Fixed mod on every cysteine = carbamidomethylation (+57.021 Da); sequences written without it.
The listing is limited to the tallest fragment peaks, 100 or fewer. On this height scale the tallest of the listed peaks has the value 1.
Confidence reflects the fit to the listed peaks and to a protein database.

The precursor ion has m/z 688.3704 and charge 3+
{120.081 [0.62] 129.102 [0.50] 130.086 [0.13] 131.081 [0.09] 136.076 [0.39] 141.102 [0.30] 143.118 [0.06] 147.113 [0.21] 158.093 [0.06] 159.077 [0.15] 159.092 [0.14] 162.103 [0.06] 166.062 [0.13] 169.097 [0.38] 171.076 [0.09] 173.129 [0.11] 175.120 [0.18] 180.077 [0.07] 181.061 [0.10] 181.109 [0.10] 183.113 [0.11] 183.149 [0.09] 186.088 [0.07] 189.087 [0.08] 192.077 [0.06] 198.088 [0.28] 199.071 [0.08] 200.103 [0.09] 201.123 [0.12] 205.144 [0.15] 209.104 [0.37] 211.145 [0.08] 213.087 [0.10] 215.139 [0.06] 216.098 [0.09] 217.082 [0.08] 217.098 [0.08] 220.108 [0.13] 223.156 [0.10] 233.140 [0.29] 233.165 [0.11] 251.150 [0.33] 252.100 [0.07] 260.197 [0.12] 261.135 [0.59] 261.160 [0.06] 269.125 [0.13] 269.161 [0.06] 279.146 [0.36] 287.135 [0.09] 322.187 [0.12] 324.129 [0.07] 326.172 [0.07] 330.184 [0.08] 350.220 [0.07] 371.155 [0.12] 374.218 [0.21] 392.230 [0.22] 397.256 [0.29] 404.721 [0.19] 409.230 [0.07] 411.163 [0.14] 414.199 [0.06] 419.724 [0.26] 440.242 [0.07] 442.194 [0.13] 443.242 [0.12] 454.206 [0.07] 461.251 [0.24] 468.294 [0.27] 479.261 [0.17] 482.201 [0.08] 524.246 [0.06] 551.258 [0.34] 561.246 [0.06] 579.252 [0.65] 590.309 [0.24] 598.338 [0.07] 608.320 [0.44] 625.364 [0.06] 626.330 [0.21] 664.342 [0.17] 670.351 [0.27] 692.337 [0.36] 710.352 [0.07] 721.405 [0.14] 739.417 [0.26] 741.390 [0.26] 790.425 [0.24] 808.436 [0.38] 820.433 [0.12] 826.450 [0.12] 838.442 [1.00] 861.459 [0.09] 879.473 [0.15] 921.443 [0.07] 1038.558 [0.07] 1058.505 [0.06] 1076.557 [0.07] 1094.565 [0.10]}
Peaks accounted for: 838.442 = y8, 579.252 = int. PASDAH, 120.081 = immonium F, 261.135 = b2-H2O, 129.102 = y1-H2O, 608.320 = b5-H2O, 808.436 = b7-H2O, 169.097 = int. PA, 209.104 = int. AH, 279.146 = b2, 251.150 = a2, 141.102 = int. PA-CO, 397.256 = y3, 198.088 = int. QS-H2O, 468.294 = y4, 670.351 = y6, 741.390 = y7, 739.417 = b6, 419.724 = y8++, 461.251 = b4-H2O, 392.230 = b3, 147.113 = y1, 374.218 = b3-H2O, 626.330 = b5, 404.721 = b7-H2O++, 479.261 = b4, 159.077 = int. SA, 879.473 = b8-H2O, 721.405 = b6-H2O, 411.163 = int. SDAH, 442.194 = int. PASDA, 130.086 = y1-NH3, 269.125 = int. SAQ-H2O, 820.433 = y8-H2O, 371.155 = int. PASD, 201.123 = int. LS, 260.197 = y2, 826.450 = b7, 322.187 = int. AHL, 173.129 = int. LS-CO, 233.165 = int. FL-CO, 183.113 = int. LS-H2O, 181.109 = int. AH-CO, 1094.565 = b10-H2O, 131.081 = int. SA-CO, 200.103 = int. AQ, 287.135 = int. SAQ, 183.149 = int. LP-CO, 216.098 = int. QS, 211.145 = int. LP, 324.129 = int. DAH, 1038.558 = y10, 598.338 = a5, 440.242 = b8-H2O++, 261.160 = int. FL
ID: (ac)-VHLSFLSAQSLPASDAHLK [90%]
Elemental formula: C93H147N25O28; Matched intensity: 70%; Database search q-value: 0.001; Order not fixed by the main ion series: V1-H2, A8-Q9, S10-L11, S14-D15

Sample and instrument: Digestion was done with trypsin. MS/MS on Q Exactive, fragmentation by HCD.